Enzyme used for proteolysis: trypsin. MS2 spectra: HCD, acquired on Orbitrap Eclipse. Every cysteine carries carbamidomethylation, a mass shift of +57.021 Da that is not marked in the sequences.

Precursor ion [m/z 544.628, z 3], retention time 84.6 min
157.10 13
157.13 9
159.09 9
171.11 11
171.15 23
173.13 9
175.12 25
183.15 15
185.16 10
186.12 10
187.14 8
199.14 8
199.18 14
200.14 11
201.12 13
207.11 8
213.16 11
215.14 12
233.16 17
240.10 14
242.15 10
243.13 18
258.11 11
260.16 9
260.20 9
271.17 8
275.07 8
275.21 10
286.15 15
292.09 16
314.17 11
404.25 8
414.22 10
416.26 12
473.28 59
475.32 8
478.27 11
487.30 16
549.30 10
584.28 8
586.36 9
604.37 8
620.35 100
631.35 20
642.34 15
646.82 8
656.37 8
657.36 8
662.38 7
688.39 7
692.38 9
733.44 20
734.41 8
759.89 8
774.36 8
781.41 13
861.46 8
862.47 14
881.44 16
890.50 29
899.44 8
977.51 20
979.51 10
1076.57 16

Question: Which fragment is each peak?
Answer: 175.12 [y1]; 416.26 [y3]; 473.28 [y4]; 620.35 [y5]; 733.44 [y6]; 862.47 [y7]; 977.51 [y8]; 1076.57 [y9]; 631.35 [y11^2]; 258.11 [b2]; 899.44 [b8]; 271.17 [y2-NH3]; 240.10 [b2-H2O]; 881.44 [b8-H2O]

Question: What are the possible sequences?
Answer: EQIGKVDEIFGQLR (confidence 0.99)

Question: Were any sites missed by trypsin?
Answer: 1 left uncut: after K5.

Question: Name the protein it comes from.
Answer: Visual pigment-like receptor peropsin (H671_1g1856, A0A061ILW0), residues 50 to 63; number of other genes with the same peptide: 1.

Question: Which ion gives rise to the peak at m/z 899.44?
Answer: The ion b8 gives the peak at m/z 899.44; it corresponds to the first 8 residues (EQIGKVDE), charge 1+.